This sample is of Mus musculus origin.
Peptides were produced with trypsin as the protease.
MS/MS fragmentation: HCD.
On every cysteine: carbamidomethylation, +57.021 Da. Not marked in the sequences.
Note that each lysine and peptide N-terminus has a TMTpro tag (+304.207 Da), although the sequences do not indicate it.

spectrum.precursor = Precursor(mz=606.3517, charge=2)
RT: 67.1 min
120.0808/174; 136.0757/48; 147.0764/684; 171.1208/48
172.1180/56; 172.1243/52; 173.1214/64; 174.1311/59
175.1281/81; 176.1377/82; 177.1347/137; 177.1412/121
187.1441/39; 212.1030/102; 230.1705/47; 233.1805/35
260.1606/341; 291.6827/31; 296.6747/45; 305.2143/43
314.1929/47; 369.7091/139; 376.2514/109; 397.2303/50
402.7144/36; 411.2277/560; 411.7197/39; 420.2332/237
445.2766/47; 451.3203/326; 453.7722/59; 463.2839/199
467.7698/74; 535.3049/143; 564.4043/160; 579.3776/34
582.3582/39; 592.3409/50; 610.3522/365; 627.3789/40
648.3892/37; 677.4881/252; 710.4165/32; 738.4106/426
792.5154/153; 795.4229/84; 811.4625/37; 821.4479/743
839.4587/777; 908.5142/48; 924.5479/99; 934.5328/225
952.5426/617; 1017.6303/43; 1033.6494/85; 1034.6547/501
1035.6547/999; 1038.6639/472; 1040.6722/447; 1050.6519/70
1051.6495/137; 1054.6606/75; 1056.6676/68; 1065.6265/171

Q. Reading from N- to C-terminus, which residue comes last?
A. Glutamine [Q].

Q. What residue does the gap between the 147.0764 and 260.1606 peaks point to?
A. For a gap of 113.0842, the match is leucine or isoleucine (L/I), with residue mass 113.0841.

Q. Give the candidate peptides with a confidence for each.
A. ASFQTLIQ 99%

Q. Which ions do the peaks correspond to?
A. 120.0808 -> immonium F, 147.0764 -> y1, 260.1606 -> y2, 305.2143 -> whole tag, 376.2514 -> b1, 445.2766 -> b2-18, 463.2839 -> b2, 582.3582 -> a3, 592.3409 -> b3-18, 610.3522 -> b3, 710.4165 -> a4, 738.4106 -> b4, 811.4625 -> a5, 821.4479 -> b5-18, 839.4587 -> b5, 924.5479 -> a6, 934.5328 -> b6-18, 952.5426 -> b6, 1065.6265 -> b7

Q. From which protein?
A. Inositol 1,4,5-trisphosphate-gated calcium channel ITPR1 (Itpr1, P11881), residues 1349 to 1356.

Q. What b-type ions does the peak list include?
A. b1, b2, b3, b4, b5, b6 and b7.